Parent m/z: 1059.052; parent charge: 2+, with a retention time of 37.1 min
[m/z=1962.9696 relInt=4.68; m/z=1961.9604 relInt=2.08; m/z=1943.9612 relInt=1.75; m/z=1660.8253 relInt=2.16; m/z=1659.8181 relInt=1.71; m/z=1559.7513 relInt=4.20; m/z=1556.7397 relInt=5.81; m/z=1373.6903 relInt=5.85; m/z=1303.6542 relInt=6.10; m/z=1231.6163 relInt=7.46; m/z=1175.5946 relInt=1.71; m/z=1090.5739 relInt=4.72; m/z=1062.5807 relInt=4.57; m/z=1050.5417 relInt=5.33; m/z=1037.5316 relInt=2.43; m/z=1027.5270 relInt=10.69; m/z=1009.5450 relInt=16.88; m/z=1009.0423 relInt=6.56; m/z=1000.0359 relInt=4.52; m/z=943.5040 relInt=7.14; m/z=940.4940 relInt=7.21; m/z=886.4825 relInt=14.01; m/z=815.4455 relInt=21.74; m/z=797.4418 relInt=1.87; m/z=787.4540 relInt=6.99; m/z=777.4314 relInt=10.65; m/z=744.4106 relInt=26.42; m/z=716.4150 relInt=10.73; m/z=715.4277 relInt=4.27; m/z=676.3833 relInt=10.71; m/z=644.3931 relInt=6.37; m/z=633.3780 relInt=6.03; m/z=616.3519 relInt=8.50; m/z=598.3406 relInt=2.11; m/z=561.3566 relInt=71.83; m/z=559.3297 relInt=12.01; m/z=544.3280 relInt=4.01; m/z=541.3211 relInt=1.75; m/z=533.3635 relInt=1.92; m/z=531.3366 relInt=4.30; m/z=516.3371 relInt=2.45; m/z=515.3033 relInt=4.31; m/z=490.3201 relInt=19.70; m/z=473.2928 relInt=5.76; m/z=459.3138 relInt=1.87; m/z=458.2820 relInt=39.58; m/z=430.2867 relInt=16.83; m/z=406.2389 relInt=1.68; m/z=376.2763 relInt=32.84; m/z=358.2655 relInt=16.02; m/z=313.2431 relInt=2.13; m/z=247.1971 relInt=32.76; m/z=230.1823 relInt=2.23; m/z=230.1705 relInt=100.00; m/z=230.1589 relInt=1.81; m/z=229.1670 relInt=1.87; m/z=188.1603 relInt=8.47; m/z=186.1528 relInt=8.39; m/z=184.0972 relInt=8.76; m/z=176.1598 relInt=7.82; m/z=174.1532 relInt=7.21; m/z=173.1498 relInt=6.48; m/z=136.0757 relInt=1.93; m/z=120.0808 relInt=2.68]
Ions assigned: 376.2763 y1 | 490.3201 y2 | 561.3566 y3 | 676.3833 y4 | 777.4314 y5 | 940.4940 y6 | 1027.5270 y7 | 1231.6163 y9 | 1373.6903 y11 | 1659.8181 y14 | 458.2820 b1 | 559.3297 b2 | 616.3519 b3 | 744.4106 b4 | 815.4455 b5 | 886.4825 b6 | 943.5040 b7 | 1090.5739 b8 | 1556.7397 b12 | 358.2655 y1-H2O | 473.2928 y2-NH3 | 544.3280 y3-NH3 | 541.3211 b2-H2O | 598.3406 b3-H2O | 797.4418 b5-H2O | 430.2867 a1 | 531.3366 a2 | 716.4150 a4 | 787.4540 a5 | 1062.5807 a8 | 1050.5417 parent-NH3++ | 120.0808 imm F | 136.0757 imm Y | 230.1705 tag ion | 1660.8253 y14 isotope
Matches:
#1 (tmt)-K(succ)TGQAAGFSYTDANK(tmt), highly likely
Molecular formula: C87[13C]8H147N21[15N]2O31; Calculated mass: 2116.0842 Da; Explained intensity: 75%; Bond coverage: 14 of 14; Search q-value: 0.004; From protein: Cytochrome c, somatic (Cycs, P62897); Protein positions: 40-54; Organism: Mus musculus; Precursor neutral mass: 2116.089 Da; Order taken from the database: none

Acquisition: Organism(s): Mus musculus. Sample conditions: strain: C57BL/6 background; material: tibialis anterior muscle; health: mixed: healthy and Duchenne muscular dystrophy models; multiplexed genotypes: wild type, mdx, mdx52 (3 mice each); fraction: IEF fraction 37. For digestion, trypsin was used. Instrument: Q Exactive; fragmentation: HCD.